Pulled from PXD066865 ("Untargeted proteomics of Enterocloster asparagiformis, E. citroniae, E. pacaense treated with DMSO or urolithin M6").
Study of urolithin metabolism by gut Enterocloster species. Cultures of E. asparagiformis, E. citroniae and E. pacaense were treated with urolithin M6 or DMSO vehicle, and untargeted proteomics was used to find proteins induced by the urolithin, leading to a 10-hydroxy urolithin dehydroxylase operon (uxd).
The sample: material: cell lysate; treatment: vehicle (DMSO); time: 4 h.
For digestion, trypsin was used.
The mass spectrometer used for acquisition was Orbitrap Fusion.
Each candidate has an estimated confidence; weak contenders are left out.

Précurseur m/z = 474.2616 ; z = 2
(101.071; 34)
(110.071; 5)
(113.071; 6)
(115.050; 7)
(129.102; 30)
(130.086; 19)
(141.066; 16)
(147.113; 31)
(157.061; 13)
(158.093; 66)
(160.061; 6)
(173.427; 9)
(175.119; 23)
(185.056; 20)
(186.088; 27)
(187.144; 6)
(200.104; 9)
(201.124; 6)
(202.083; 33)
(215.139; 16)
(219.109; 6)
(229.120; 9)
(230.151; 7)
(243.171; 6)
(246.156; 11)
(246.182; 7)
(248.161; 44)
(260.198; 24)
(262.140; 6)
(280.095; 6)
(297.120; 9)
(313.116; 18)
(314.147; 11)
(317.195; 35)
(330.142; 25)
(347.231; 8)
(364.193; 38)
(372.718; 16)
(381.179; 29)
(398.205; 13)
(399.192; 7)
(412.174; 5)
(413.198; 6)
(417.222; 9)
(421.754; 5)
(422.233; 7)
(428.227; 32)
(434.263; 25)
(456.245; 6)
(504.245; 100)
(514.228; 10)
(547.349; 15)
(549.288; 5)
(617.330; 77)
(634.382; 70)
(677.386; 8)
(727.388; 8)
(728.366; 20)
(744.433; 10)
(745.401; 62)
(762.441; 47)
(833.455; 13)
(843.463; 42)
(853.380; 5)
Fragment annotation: y(1)+ +K at 147.11, y(2)+ +T at 248.16, y(3)+ +V at 347.23, y(4)+ +S at 434.26, y(5)+ +L at 547.35, y(6)+ +S at 634.38, y(7)+ +Q at 762.44, b(2)+ +NA at 186.09, b(3)+ +Q at 314.15, y(1)-H2O+ at 129.10, y(1)-NH3+ at 130.09, y(2)-H2O+ at 230.15, y(7)-H2O+ at 744.43, y(7)-H2O++ at 372.72, b(3)-NH3+ at 297.12, a(2)+ at 158.09, imm(Q) at 101.07
Possible peptides:
1. NAQSLSVTK 0.99
Formula: C39H70N12O15
Calculated mass: 946.5084 Da
Share of listed intensity explained: 36%
Cleavages seen: 7 of 8
Stretches of unproven order: N1-A2